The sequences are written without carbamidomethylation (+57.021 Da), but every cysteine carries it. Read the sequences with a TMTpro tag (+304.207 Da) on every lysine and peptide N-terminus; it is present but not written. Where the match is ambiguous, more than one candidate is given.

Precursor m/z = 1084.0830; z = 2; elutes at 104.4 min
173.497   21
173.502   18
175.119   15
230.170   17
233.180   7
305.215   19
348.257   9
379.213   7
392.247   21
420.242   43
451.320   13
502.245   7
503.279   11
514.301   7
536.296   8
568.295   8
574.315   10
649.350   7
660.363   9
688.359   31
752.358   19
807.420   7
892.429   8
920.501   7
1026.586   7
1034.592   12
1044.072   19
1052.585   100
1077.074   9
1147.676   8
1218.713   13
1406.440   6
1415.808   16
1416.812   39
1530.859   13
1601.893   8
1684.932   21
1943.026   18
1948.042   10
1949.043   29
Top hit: DM[Oxidation]ANPTALLLSAVMMLR
P(correct): 90%
Mods: oxidation on M2
Calculated mass: 2166.1535 Da
Precursor mass error: -1.0 ppm
Bond coverage: 6 of 16
Protein: Isocitrate dehydrogenase [NAD] subunit alpha, mitochondrial (Idh3a, Q99NA5)
Residues: 300-316
Organism: Rattus norvegicus
Observed mass: 2166.151 Da
Order not fixed by the main ion series: M2-N4, P5-L9, S11-A12, V13-L16
Fragment assignments: {"175.119": "y1", "649.350": "y5", "807.420": "y7", "920.501": "y8", "1415.808": "y13", "420.242": "b1", "752.358": "b4", "503.279": "b2-CH4SO", "574.315": "b3-CH4SO", "688.359": "b4-CH4SO", "1684.932": "b14-CH4SO", "392.247": "a1", "305.215": "intact tag"}

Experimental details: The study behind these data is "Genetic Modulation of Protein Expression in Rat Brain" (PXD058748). This sample is of Rattus norvegicus origin. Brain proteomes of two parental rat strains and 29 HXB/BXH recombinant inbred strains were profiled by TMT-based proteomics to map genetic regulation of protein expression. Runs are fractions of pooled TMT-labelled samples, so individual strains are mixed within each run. Sample conditions: material: whole brain. Protein digestion was performed with trypsin. Precursors were fragmented using HCD; instrument: Orbitrap Fusion.